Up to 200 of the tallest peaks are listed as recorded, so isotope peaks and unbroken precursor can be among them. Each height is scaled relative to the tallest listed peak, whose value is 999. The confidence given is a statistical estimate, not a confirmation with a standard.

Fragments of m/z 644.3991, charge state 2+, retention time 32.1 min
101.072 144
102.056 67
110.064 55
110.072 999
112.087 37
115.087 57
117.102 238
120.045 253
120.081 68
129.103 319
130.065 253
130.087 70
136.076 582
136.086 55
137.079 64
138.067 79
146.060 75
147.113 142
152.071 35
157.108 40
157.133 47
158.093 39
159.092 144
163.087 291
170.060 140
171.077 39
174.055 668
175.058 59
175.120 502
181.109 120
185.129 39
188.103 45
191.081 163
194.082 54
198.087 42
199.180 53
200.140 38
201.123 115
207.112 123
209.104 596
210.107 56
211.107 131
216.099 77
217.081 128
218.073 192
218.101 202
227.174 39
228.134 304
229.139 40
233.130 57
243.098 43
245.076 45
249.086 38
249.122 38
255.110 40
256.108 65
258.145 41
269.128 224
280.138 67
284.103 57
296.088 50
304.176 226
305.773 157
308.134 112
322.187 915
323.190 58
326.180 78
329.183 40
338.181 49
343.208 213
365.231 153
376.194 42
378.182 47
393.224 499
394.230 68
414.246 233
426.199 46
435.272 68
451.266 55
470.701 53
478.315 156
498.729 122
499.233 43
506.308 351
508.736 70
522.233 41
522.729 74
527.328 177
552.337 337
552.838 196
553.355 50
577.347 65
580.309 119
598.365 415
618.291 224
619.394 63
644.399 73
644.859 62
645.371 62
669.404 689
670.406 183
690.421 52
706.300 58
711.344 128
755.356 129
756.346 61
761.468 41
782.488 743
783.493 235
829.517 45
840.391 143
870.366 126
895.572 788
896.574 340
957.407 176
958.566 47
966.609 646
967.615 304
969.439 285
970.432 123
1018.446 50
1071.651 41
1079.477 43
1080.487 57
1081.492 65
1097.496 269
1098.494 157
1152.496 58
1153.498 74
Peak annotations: 175.120 y1, 343.208 y3, 414.246 y4, 527.328 y5, 598.365 y6, 669.404 y7, 782.488 y8, 895.572 y9, 966.609 y10, 552.337 y11++, 185.129 b2, 322.187 b3, 393.224 b4, 506.308 b5, 619.394 b6, 761.468 b8, 157.108 y1-H2O, 158.093 y1-NH3, 326.180 y3-NH3, 304.176 b3-H2O, 157.133 a2, 365.231 a4, 478.315 a5, 644.399 prec++, 181.109 internal-AH-CO, 199.180 internal-LL-CO, 209.104 internal-AH, 227.174 internal-LL, 280.138 internal-AHA, 435.272 internal-HALL, 110.072 imm H, 112.087 imm R-NH3, 210.107 internal-AH isotope, 323.190 b3 isotope, 394.230 b4 isotope, 552.838 y11++ isotope, 670.406 y7 isotope, 783.493 y8 isotope, 896.574 y9 isotope, 967.615 y10 isotope
Best hit: LAHALLAALAPAR - almost certain
Molecular formula: C59H102N18O14; Calculated mass: 1286.7823 Da; Precursor error: +1.1 ppm; Explained intensity: 52%; Cleavages seen: 10 of 12; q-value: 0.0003; Species: Homo sapiens; Observed mass: 1286.784 Da

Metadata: Species sampled: Homo sapiens. The sample: material: HDL from plasma; clinical group: healthy control (potential kidney donor). Digestion was done with trypsin. Run on Q Exactive.